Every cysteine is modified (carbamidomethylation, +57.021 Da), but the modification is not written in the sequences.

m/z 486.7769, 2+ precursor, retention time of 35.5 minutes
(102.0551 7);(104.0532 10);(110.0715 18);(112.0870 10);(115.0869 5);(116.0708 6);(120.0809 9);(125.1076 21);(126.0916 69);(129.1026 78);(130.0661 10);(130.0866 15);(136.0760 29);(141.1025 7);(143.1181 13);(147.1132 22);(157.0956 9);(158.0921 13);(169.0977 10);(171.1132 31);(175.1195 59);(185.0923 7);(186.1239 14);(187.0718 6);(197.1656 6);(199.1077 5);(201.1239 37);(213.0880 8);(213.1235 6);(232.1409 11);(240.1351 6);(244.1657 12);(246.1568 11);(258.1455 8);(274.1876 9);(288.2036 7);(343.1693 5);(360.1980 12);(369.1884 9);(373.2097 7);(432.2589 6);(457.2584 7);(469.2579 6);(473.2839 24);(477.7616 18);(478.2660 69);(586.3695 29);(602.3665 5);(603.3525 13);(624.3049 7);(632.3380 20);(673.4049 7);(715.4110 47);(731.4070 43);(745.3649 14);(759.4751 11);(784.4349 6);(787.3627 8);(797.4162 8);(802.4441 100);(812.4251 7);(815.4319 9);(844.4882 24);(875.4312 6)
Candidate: [+42.0106]-KSELIQGR, highly likely
Mods: acetylation on the N-terminus | Precursor error: -0.8 ppm | Explained intensity: 40% | Cleavages seen: 7 of 7 | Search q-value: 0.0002 | Precursor neutral mass: 971.539 Da | Order not fixed by the main ion series: none
Peak labels:
102.0551,imm E
112.0870,imm R-17
143.1181,a1
158.0921,y1-17
171.1132,b1
175.1195,y1
232.1409,y2
240.1351,b2-18
258.1455,b2
343.1693,y3-17
360.1980,y3
473.2839,y4
478.2660,prec-17^2
586.3695,y5
715.4110,y6
784.4349,y7-18
802.4441,y7

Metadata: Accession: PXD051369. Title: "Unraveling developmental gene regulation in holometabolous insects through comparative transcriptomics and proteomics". The origin of the sample is Bombyx mori. Recorded for this sample: material: whole animal; time: pupa, day 3 post-pupation; stage: pupa. enzyme=trypsin. MS/MS on Orbitrap Exploris 480, fragmentation by HCD.